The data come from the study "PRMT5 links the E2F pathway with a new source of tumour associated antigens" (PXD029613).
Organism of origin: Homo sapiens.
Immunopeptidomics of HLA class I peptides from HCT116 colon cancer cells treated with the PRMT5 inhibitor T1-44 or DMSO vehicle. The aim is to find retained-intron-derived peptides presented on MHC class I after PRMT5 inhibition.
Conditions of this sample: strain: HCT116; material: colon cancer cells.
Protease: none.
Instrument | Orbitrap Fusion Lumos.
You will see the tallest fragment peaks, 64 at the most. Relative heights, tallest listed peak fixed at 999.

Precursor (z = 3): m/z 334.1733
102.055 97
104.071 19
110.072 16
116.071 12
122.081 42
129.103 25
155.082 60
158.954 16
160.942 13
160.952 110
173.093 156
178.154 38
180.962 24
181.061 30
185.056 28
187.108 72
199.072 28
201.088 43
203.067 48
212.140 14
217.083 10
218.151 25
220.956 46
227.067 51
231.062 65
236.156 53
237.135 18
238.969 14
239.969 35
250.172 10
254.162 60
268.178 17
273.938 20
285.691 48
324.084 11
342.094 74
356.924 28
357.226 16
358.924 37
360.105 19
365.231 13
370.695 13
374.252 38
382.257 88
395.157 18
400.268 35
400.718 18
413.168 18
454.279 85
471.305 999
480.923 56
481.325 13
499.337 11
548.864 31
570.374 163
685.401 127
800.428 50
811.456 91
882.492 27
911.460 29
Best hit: AEDDVPRKA (99%)
Molecular formula: C41H69N13O16
Theoretical neutral mass: 999.4985 Da
Precursor mass error: -0.5 ppm
Explained intensity: 67%
Bond coverage: 7 of 8
Taxon: Homo sapiens
Measured neutral mass: 999.498 Da
Matched peaks: 218.151 = y2 +KA | 374.252 = y3 +R | 471.305 = y4 +P | 236.156 = y4^2 | 570.374 = y5 +V | 285.691 = y5^2 | 685.401 = y6 +D | 800.428 = y7 +D | 400.718 = y7^2 | 201.088 = b2 +AE | 911.460 = b8 | 357.226 = y3-17 | 454.279 = y4-17 | 173.093 = a2 | 203.067 = int(DD-28) | 231.062 = int(DD) | 254.162 = int(PR) | 342.094 = int(EDD-18) | 360.105 = int(EDD) | 382.257 = int(PRK) | 481.325 = int(VPRK) | 102.055 = immonium E